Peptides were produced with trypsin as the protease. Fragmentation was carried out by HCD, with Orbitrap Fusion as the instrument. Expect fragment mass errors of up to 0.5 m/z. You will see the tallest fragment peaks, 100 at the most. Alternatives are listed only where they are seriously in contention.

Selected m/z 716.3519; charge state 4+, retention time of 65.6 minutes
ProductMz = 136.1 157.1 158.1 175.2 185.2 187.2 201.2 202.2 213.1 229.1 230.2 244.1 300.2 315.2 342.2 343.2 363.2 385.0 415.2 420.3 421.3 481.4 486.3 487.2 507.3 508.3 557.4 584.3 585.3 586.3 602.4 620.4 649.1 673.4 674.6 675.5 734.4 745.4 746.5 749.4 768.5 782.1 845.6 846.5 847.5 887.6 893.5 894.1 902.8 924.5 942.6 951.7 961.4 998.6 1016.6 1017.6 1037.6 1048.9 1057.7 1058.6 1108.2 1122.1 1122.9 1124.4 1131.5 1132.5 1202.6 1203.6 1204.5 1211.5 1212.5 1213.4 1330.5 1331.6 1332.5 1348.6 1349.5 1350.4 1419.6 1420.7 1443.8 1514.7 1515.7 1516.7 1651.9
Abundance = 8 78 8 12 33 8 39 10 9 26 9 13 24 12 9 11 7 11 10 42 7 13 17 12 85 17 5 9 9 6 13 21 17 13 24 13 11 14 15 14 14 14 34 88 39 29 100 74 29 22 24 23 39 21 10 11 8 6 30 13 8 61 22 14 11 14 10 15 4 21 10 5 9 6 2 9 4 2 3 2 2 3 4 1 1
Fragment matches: 175.2 (y1+ +R); 363.2 (y3+ +GM); 420.3 (y4+ +G); 507.3 (y5+ +S); 620.4 (y6+ +L); 749.4 (y7+ +E); 961.4 (y9+ +PD); 481.4 (y9++); 1124.4 (y10+ +Y); 1211.5 (y11+ +S); 1348.6 (y12+ +H); 1419.6 (y13+ +A); 998.6 (y18++); 893.5 (y24+++); 185.2 (b2+ +AL); 300.2 (b3+ +D); 768.5 (b7+); 385.0 (b7++); 924.5 (b9+ +VG); 1037.6 (b10+ +L); 1443.8 (b13+ +ENY); 1514.7 (b14+ +A); 1651.9 (b15+ +H); 951.7 (b17++ +SY); 1057.7 (b19++ +PD); 1122.1 (b20++ +E); 602.4 (y6-H2O+); 846.5 (y8-H2O+); 942.6 (b17-H2O++); 343.2 (a4+); 157.1 (a2+ or y1-H2O+); 1330.5 (y12-H2O+ or y24-H2O++); 136.1 (immonium Y); 421.3 (y4+ M+1); 508.3 (y5+ M+1); 847.5 (y8-H2O+ M+1); 1212.5 (y11+ M+1); 1349.5 (y12+ M+1); 1420.7 (y13+ M+1); 1515.7 (b14+ M+1)
Top candidate: ALDALRQVGLENYAHSYPDELSGGMR [0.99]
Elemental formula: C123H192N36O41S
Calculated monoisotopic mass: 2861.3766 Da
Precursor error: +0.6 ppm
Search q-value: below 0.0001
Observed mass: 2861.378 Da